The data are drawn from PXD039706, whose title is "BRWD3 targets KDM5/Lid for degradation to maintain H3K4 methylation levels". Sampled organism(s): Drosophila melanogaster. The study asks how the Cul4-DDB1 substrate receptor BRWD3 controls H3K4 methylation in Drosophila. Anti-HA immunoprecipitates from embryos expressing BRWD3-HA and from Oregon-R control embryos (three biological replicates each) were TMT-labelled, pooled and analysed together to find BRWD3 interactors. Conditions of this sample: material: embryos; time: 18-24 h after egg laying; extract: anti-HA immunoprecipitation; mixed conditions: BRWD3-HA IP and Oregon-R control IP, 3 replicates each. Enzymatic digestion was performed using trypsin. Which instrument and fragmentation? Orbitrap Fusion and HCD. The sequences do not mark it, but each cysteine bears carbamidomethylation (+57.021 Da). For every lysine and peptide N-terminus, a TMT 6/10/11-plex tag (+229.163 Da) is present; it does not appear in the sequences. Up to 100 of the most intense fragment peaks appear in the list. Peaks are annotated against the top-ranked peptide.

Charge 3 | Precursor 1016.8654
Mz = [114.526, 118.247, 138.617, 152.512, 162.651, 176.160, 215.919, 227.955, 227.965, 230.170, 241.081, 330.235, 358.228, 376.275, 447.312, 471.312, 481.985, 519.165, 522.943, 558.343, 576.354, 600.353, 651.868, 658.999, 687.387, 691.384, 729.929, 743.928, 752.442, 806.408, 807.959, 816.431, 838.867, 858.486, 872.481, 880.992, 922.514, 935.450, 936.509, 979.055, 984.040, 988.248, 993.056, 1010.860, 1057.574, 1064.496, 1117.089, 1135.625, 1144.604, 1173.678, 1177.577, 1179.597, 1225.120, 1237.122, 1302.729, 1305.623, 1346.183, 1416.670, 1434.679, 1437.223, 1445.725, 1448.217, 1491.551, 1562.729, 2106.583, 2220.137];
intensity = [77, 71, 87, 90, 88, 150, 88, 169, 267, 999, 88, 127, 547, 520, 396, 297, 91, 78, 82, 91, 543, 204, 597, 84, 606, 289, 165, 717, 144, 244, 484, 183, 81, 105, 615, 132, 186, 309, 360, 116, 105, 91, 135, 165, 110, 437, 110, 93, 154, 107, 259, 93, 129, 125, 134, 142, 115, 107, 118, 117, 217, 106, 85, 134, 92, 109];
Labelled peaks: 376.28 is y(1) | 447.31 is y(2) | 576.35 is y(3) | 691.38 is y(4) | 806.41 is y(5) | 935.45 is y(6) | 1064.50 is y(7) | 1177.58 is y(8) | 1434.68 is y(10) | 1562.73 is y(11) | 1117.09 is y(15)(2+) | 1225.12 is y(17)(2+) | 1346.18 is y(19)(2+) | 358.23 is b(1) | 471.31 is b(2) | 600.35 is b(3) | 687.39 is b(4) | 816.43 is b(5) | 1173.68 is b(6) | 1302.73 is b(7) | 651.87 is b(7)(2+) | 743.93 is b(9)(2+) | 807.96 is b(10)(2+) | 872.48 is b(11)(2+) | 936.51 is b(12)(2+) | 993.06 is b(13)(2+) | 1057.57 is b(14)(2+) | 1179.60 is b(16)(2+) | 1237.12 is b(17)(2+) | 558.34 is y(3)-H2O | 1416.67 is y(10)-H2O | 984.04 is b(13)-H2O(2+) | 330.24 is a(1) | 1010.86 is precursor-H2O(3+) | 230.17 is tag ion
Candidate: QIESEKEALQEQLEEDDEAK
Certainty: near certain
Monoisotopic mass: 3047.5755 Da; Backbone bonds with an ion: 18 of 19; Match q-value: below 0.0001; Neutral mass: 3047.574 Da; Residues the ladder does not order: A8-L9